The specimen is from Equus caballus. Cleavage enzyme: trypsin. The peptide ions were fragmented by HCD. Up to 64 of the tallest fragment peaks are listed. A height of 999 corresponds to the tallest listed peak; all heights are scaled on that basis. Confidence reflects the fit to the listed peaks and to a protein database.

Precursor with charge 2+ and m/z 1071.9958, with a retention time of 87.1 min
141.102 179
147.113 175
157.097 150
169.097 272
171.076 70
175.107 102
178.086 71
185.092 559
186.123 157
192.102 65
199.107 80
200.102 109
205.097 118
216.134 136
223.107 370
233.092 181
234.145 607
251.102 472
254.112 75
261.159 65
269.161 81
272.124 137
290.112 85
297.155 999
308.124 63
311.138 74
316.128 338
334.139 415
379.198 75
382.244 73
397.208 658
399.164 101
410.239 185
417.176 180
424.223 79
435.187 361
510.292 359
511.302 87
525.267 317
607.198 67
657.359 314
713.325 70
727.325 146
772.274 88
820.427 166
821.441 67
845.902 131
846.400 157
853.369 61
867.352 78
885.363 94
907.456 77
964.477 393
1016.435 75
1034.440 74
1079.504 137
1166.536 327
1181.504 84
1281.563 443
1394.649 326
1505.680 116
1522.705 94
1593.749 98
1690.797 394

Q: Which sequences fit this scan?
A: YSTTPAQLDSDGSYFLYSK [firm, 99%]

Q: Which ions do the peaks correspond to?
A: 297.155 = int. PAQ, 397.208 = y3, 234.145 = y2, 251.102 = b2, 1281.563 = y11, 334.139 = b3-H2O, 1690.797 = y15, 964.477 = y8, 223.107 = a2, 435.187 = b4-H2O, 510.292 = y4, 1166.536 = y10, 1394.649 = y12, 525.267 = int. PAQLD, 657.359 = y5, 169.097 = int. PA, 410.239 = int. PAQL, 233.092 = b2-H2O, 141.102 = int. PA-CO, 147.113 = y1, 820.427 = y6, 846.400 = y15++ isotope, 1079.504 = y9, 216.134 = y2-H2O, 845.902 = y15++, 1505.680 = y13-NH3, 200.102 = int. AQ, 1593.749 = y14, 1522.705 = y13, 290.112 = int. GSY-H2O, 199.107 = int. TP, 424.223 = int. YFL, 907.456 = y7, 379.198 = y3-H2O, 311.138 = int. YF, 261.159 = int. FL, 308.124 = int. GSY

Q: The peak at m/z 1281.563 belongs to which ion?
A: Peak m/z 1281.563 -> y11: the last 11 residues (DSDGSYFLYSK), charge 1+.

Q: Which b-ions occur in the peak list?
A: b2.